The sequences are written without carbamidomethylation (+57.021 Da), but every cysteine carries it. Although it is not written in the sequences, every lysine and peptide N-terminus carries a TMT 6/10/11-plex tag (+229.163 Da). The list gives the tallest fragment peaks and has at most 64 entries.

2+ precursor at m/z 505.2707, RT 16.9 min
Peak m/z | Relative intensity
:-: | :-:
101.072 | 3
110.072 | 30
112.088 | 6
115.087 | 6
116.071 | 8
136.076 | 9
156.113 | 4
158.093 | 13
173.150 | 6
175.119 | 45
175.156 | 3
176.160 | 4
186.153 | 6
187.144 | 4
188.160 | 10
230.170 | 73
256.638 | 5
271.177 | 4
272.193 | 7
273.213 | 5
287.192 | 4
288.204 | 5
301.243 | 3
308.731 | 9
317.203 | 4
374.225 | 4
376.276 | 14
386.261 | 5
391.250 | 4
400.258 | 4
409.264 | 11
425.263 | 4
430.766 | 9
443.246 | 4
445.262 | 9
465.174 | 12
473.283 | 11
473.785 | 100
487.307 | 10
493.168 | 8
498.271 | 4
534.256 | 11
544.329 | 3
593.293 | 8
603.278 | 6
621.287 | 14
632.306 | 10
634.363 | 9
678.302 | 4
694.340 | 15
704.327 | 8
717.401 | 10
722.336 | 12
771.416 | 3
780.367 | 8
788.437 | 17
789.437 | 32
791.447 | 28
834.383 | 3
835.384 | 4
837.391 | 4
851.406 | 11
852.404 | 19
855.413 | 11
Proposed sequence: GSCSTIR, probability 99%
PTMs: only the fixed ones
Chemical formula: C37[13C]4H73N12[15N]O14S
Precursor error: +4.3 ppm
Intensity explained: 31%
Protein's organism: Mus musculus
Observed mass: 1008.527 Da
Residues whose order the peaks leave open: none
Peak identities:
175.12	y1
288.20	y2
287.19	b1
374.23	b2
534.26	b3
621.29	b4
722.34	b5
158.09	y1-NH3
271.18	y2-NH3
603.28	b4-H2O
704.33	b5-H2O
593.29	a4
694.34	a5
112.09	immonium R-NH3
230.17	intact tag

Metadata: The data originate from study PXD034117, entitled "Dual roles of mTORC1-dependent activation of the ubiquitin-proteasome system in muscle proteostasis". Sample origin: Mus musculus. Recorded for this sample: material: skeletal muscle. Proteins were proteolysed with trypsin. Run on Q Exactive HF.